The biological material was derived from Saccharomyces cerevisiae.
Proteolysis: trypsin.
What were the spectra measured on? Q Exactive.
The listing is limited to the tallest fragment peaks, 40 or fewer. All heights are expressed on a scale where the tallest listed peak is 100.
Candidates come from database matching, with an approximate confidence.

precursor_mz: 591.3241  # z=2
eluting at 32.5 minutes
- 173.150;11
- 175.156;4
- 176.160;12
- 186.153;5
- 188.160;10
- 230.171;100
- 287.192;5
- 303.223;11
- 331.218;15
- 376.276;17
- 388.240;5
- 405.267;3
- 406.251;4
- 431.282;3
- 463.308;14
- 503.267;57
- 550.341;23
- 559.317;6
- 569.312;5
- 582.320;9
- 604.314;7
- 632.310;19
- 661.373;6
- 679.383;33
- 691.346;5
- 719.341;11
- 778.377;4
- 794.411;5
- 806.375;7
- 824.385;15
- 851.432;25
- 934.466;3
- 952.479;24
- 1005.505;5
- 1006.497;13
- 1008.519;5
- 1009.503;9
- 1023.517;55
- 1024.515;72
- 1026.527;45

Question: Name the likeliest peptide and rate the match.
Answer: (tmt)-TGDESSK(tmt) (confidence 0.99)

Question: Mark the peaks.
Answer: cleaved tag (230.17); b3 (503.27); y4 (679.38); y6 (851.43); y3 (550.34); b4 (632.31); y1 (376.28); b1 (331.22); y2 (463.31); b5 (719.34); a1 (303.22); p-H2O(2+) (582.32); a4 (604.31); b6 (806.38); y4-H2O (661.37); a5 (691.35); b2 (388.24); y5 (794.41); a6 (778.38)

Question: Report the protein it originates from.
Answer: Heat shock protein SSA1 (SSA1, P10591), residues 378 to 384; it is shared, with other genes numbering 1.